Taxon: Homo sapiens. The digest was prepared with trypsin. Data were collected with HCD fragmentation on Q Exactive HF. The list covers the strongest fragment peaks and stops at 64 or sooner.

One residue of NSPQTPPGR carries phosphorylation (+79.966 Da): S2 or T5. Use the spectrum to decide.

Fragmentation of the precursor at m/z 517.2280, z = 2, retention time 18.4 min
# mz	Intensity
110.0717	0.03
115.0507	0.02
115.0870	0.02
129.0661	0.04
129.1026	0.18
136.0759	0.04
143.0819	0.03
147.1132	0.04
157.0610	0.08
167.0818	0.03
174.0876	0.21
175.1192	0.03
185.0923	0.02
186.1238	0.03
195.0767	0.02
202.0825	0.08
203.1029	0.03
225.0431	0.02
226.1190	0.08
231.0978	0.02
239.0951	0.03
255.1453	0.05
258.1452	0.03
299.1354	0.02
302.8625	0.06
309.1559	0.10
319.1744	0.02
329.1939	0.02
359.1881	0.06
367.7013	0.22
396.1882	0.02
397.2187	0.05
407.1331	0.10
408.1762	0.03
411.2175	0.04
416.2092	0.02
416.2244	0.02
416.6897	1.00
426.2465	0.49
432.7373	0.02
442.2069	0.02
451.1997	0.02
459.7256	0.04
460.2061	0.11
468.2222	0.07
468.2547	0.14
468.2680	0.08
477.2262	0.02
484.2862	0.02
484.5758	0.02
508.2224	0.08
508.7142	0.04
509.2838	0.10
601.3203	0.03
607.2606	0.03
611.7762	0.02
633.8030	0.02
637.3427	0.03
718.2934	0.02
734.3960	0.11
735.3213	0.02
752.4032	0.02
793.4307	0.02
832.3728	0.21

Assigned site T5: NSPQT[Phospho]PPGR. The evidence from b2 at 202.0825, y7^2+ at 416.6897 and y7 at 832.3728 fits T5 and not S2.

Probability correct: 0.99
Peak annotations:
| m/z | ion |
|---|---|
| 175.12 | y1 |
| 329.19 | y3 |
| 426.25 | y4 |
| 607.26 | y5 |
| 735.32 | y6 |
| 832.37 | y7 |
| 416.69 | y7^2+ |
| 460.21 | y8^2+ |
| 202.08 | b2 |
| 299.14 | b3 |
| 509.28 | y5-H3PO4 |
| 255.15 | y5-H3PO4^2+ |
| 637.34 | y6-H3PO4 |
| 718.29 | y6-NH3 |
| 319.17 | y6-H3PO4^2+ |
| 734.40 | y7-H3PO4 |
| 367.70 | y7-H3PO4^2+ |
| 408.18 | y7-NH3^2+ |
| 411.22 | y8-H3PO4^2+ |
| 451.20 | y8-H2O^2+ |
| 174.09 | a2 |
| 508.22 | precursor-H2O^2+ |
| 508.71 | precursor-NH3^2+ |
| 167.08 | int(SP-H2O) |
| 185.09 | int(SP) |
| 226.12 | int(PQ) |
| 407.13 | int(PQT[Phospho]) |